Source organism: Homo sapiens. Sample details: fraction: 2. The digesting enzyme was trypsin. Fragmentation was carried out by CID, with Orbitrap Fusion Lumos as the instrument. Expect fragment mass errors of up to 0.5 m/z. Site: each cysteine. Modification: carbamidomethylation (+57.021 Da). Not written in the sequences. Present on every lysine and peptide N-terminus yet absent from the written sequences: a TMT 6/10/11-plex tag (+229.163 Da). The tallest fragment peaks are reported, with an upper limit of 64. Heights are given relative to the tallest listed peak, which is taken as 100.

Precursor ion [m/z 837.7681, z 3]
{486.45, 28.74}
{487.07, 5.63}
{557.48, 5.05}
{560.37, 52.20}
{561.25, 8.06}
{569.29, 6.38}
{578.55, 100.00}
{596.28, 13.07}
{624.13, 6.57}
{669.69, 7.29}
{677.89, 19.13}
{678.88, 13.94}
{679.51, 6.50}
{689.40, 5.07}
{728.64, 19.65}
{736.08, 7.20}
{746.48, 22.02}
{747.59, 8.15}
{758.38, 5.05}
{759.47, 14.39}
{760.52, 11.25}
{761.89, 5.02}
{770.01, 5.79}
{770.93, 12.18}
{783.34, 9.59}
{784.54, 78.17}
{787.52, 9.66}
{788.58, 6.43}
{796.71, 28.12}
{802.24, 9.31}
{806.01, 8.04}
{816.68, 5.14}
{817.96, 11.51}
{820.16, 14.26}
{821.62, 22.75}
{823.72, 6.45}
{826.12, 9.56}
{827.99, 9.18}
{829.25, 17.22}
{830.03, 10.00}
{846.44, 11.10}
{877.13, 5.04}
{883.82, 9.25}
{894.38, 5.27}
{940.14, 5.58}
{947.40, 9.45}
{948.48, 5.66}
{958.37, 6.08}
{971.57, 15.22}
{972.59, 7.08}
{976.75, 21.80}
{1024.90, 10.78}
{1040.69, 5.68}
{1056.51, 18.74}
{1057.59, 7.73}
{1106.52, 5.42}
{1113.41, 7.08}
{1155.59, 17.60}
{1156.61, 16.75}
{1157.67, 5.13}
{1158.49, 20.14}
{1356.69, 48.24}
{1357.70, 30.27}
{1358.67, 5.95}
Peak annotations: 560.37 y_3 +PSK, 689.40 y_4 +E, 746.48 y_5 +G, 971.57 y_8 +PGA, 486.45 y_8++, 1155.59 y_10 +PS, 578.55 y_10++, 728.64 y_14++, 784.54 y_15++ +L, 877.13 y_17++ +SP, 1106.52 y_21++, 759.47 b_5, 846.44 b_6 +S, 1056.51 b_8 +PL, 1356.69 b_12, 770.93 b_14++ +PS, 976.75 b_19++, 1024.90 b_20++ +P, 761.89 b_14-H2O++, 561.25 y_3 isotope, 747.59 y_5 isotope, 972.59 y_8 isotope, 1057.59 b_8 isotope, 1357.70 b_12 isotope
Peptide: ANLACSPLGGGEPSPGAGEPSK (0.99)
Modified residues: only the fixed ones | Molecular formula: C101[13C]8H177N27[15N]2O36S | Calculated monoisotopic mass: 2510.2841 Da | Explained intensity: 58% | Bonds covered: 11 of 21 | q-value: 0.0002 | Source protein: Proline-rich protein 12 (PRR12, Q9ULL5) | Observed mass: 2510.282 Da | Stretches of unproven order: N2-C5, G9-E12, P13-S14, P15-A17, S21-K22